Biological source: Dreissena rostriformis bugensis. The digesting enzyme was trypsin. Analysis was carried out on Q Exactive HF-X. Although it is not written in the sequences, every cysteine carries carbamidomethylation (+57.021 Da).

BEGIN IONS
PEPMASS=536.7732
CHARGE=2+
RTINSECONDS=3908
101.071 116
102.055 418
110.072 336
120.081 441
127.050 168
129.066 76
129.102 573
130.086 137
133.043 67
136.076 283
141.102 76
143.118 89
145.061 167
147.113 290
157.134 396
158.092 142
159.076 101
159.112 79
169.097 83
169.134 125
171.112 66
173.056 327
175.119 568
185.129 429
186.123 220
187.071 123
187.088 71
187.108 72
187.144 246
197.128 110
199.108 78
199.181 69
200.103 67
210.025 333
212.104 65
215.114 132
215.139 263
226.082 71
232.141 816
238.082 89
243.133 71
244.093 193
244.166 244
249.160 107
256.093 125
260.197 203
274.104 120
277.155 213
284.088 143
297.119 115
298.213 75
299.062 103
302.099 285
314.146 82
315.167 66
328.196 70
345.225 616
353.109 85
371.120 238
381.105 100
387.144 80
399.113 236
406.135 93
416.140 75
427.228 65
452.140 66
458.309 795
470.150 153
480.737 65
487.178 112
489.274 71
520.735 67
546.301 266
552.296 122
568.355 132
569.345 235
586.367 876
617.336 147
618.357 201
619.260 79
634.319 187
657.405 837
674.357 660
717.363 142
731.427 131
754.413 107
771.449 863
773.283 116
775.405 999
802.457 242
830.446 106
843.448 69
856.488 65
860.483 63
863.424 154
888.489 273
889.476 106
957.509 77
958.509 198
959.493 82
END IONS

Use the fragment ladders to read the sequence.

At charge 2+, a precursor m/z of 536.7732 gives a neutral mass of 1071.532 Da.

y-ion ladder, read starting at the C-terminus, from H2O plus a proton (19.018):
y1 175.119: +156.101 = R
y2 232.141: +57.022 = G
y3 345.225: +113.084 = L/I
y4 458.309: +113.084 = L/I
y5 586.367: +128.058 = Q
y6 657.405: +71.038 = A
y7 771.449: +114.044 = N
y 957.509: +186.060 = a gap that could be W, or A + D, or E + G
Spacing between the final y ion and MH+: 115.03 = possibly D

Take a proton (1.007) as the start and read the b series from the N-terminus:
b2 173.056: +172.049 = a gap that could be D + G
b3 302.099: +129.043 = E
b4 416.140: +114.041 = N
b5 487.178: +71.038 = A

From b 173.056, y 957.509 and the neutral mass: 57.02 = G

Reading, N- to C-terminus: [115.03 Da]GENAQLLGR (unresolved stretches are given as masses). I and L are not distinguished.

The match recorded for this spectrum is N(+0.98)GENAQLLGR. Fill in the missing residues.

The gap of 115.03 is N(+0.98), calculated 115.027.
Whole peptide: calculated 1071.531 Da, measured 1071.532.

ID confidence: 0.99
Annotation: 101.071 -> imm Q, 102.055 -> imm E, 145.061 -> a2, 158.092 -> y1-NH3, 173.056 -> b2, 175.119 -> y1, 215.114 -> y2-NH3, 232.141 -> y2, 274.104 -> a3, 284.088 -> b3-H2O, 302.099 -> b3, 314.146 -> int. NAQ, 328.196 -> y3-NH3, 345.225 -> y3, 399.113 -> b4-NH3, 416.140 -> b4, 427.228 -> int. NAQL, 458.309 -> y4, 470.150 -> b5-NH3, 487.178 -> b5, 569.345 -> y5-NH3, 586.367 -> y5, 657.405 -> y6, 754.413 -> y7-NH3, 771.449 -> y7, 957.509 -> y9